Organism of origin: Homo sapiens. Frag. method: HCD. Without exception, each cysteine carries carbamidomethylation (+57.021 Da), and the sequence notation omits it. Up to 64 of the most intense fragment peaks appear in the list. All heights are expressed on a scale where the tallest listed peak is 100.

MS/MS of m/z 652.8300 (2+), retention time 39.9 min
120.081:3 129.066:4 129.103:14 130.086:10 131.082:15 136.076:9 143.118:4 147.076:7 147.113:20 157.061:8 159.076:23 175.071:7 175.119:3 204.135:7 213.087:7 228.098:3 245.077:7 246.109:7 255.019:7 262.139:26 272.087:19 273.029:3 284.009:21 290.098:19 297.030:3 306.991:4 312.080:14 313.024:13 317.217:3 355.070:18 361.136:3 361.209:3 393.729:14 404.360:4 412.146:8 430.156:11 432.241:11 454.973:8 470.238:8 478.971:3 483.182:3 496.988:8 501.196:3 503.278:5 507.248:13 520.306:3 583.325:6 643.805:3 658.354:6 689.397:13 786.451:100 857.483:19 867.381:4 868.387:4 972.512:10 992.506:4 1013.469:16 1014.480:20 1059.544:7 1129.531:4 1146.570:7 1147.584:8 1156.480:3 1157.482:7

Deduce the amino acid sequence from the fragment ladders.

The neutral mass of the precursor (m/z 652.8300, 2+) is 1303.645 Da.

Start at 19.018 (water plus a proton) and follow the y series from the C-terminus:
y1 147.113: +128.095 = K
y2 204.135: +57.022 = G
y3 317.217: +113.082 = L/I
y(n) 689.397: +372.180 = unidentified residues
y(n) 786.451: +97.054 = P
y(n) 857.483: +71.032 = A
y(n) 972.512: +115.029 = D
y(n) 1059.544: +87.032 = S
y(n) 1146.570: +87.026 = S
Last y -> MH+ (whole peptide): 158.08 = perhaps A + S, or G + T (order unknown)

The b ladder begins at 1.007 (a proton) and is read from the N-terminus:
b2 159.076: +158.069 = perhaps A + S, or G + T (order unknown)
b3 246.109: +87.033 = S

Combined: (158.069 Da)SSDAP(372.180 Da)LGK. These steps give only the mass of each gap. Leu and Ile weigh the same, so both are written L.

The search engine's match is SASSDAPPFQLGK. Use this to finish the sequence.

158.069 Da is SA, whose residues add up to 158.069.
372.180 Da is PFQ, whose residues add up to 372.180.
Whole peptide: calculated 1303.641 Da, measured 1303.645.

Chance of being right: 0.99
What each peak is: 786.45 = y7, 159.08 = b2, 147.11 = y1, 272.09 = internal SSD-H2O, 857.48 = y8, 290.10 = internal SSD, 131.08 = a2, 129.10 = y1-H2O, 393.73 = y7²⁺, 689.40 = y6, 430.16 = b5-H2O, 130.09 = y1-NH3, 972.51 = y9, 470.24 = internal PPFQ, 157.06 = internal SS-H2O, 246.11 = b3, 204.14 = y2, 1059.54 = y10, 147.08 = internal SS-CO, 1146.57 = y11, 175.07 = internal SS, 583.33 = internal PPFQL, 501.20 = b6-H2O, 361.14 = internal ASSD, 228.10 = b3-H2O, 317.22 = y3, 120.08 = imm F